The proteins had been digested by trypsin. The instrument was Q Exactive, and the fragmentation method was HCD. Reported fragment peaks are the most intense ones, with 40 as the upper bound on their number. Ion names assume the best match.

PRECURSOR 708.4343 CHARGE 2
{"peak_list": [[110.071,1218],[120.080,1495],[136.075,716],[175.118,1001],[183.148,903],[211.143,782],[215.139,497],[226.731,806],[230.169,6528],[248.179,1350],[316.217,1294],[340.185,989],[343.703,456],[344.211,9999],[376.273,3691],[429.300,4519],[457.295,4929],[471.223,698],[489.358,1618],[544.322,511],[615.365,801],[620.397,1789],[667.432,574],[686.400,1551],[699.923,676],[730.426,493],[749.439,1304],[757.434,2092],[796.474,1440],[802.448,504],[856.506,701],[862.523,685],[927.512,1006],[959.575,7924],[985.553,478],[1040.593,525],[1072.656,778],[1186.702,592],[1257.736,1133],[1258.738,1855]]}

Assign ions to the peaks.
b1	344.211
y6	959.575
intact tag	230.169
b2	457.295
a2	429.300
y1	376.273
y3	620.397
y2	489.358
b5	796.474
y4	749.439
a1	316.217
b6	927.512
PLE internal	340.185
IP-CO internal	183.148
IP internal	211.143
y7	1072.656
PLEM internal	471.223
y5	862.523
p-NH3 2+	699.923
b4	667.432
b7	1040.593

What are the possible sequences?
(+229.16)-NIPLEMLK(+229.16)
Conf.: 0.99
Alternative assignments: none

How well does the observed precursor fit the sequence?
The calculated m/z comes out at 708.4385, for an error of -5.9 ppm.

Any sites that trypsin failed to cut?
No, none.